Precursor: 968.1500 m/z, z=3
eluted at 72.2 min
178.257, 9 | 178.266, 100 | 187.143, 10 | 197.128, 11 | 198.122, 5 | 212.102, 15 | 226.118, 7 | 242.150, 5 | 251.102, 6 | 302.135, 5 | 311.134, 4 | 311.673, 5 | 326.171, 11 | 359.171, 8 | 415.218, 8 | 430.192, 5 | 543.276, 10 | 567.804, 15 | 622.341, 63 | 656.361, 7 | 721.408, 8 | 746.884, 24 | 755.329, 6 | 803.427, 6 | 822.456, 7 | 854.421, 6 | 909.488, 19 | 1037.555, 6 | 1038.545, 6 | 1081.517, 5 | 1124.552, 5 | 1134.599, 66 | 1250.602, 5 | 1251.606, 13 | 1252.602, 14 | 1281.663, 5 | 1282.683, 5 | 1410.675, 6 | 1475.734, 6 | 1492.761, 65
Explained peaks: 187.143 a2, 197.128 b2-H2O, 198.122 int(PQ-CO), 212.102 int(PN), 226.118 int(PQ), 242.150 int(QI), 251.102 int(YS), 302.135 int(TEA), 311.673 y6++, 326.171 b3-H2O, 359.171 int(PNF), 415.218 b4, 430.192 int(TEAQ), 543.276 b5, 567.804 y11++, 622.341 y6, 656.361 b6, 721.408 y7, 746.884 y14++, 803.427 b7, 822.456 y8, 909.488 y9, 1037.555 y10, 1081.517 b9, 1134.599 y11, 1281.663 y12, 1410.675 b12, 1475.734 y14-NH3, 1492.761 y14
Best candidate: LTEAQIFDYSEIPNFPQSTVPGHVGR
Assignment confidence: 99%
Share of listed intensity explained: 71% | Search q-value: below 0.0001 | Neutral mass: 2901.428 Da | Order not fixed by the main ion series: L1-A4, D8-Y9, S10-I12, P13-N14, P21-R26

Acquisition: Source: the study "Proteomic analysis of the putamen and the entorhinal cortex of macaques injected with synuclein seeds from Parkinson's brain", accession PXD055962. Conditions of this sample: organism: Papio (baboon). Digestion enzyme: trypsin. Spectra were acquired by HCD fragmentation; the instrument was Orbitrap Fusion Lumos.